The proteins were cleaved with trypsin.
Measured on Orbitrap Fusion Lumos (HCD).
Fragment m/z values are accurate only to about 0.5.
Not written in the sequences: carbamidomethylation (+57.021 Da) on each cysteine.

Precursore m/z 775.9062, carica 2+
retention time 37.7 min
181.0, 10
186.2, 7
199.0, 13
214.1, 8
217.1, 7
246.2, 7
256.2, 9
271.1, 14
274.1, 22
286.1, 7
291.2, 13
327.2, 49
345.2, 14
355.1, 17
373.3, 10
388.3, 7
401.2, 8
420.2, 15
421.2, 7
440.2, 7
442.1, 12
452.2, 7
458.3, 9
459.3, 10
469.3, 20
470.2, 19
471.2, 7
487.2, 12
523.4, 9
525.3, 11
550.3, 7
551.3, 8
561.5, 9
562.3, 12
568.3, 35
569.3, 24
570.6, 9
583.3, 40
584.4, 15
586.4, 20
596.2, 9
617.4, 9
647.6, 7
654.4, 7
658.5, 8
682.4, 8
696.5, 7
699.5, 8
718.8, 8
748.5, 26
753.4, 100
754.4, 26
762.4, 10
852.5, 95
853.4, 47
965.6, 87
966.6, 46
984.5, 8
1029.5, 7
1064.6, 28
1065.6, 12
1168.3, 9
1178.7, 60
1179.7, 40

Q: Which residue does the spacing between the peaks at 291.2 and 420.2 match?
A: Observed 129.0, residue mass 129.0, matched to glutamate (E).

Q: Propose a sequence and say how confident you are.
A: {"ESGVNVIVGLYEGSK": "99%"}

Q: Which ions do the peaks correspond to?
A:
b2-H2O 199.0
b2 217.1
a3 246.2
b3-H2O 256.2
b3 274.1
y3 291.2
a4 345.2
b4-H2O 355.1
b4 373.3
y4 420.2
a5 459.3
b5-H2O 469.3
b5 487.2
b6-H2O 568.3
y5 583.3
y5 M+1 584.4
b6 586.4
b7-NH3 682.4
y6 696.5
b7 699.5
y7 753.4
y7 M+1 754.4
y8 852.5
y8 M+1 853.4
y9 965.6
y9 M+1 966.6
y10 1064.6
y10 M+1 1065.6
y11 1178.7
y11 M+1 1179.7

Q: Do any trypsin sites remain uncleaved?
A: Count: 0.

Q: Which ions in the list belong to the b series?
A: b2, b3, b4, b5, b6 and b7.